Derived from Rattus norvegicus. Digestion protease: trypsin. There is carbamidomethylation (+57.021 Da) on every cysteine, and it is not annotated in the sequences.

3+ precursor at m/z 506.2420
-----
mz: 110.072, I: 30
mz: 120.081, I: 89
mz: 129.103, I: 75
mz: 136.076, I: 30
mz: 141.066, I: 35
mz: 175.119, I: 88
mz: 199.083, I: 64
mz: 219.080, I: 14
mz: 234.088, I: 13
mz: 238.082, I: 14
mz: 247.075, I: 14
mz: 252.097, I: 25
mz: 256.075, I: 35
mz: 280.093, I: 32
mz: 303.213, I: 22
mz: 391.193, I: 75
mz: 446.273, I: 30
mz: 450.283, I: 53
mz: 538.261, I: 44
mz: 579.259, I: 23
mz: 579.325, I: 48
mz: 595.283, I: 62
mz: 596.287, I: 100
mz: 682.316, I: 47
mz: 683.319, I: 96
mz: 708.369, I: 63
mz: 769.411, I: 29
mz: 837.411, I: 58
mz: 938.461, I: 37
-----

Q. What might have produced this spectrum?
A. KDMGFTEEEFKR
Certainty: secure

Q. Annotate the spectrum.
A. F immonium at 120.081; y1 at 175.119; y2 at 303.213; y3 at 450.283; b5 at 579.259; y4 at 579.325; y5 at 708.369; y6 at 837.411; y7 at 938.461

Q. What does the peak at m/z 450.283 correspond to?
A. m/z 450.283 is labelled y3, which refers to the last 3 residues (FKR), charge 1+.

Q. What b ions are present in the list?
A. b5.

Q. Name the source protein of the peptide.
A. Adenosine deaminase (Ada, Q920P6), residues 313 to 324.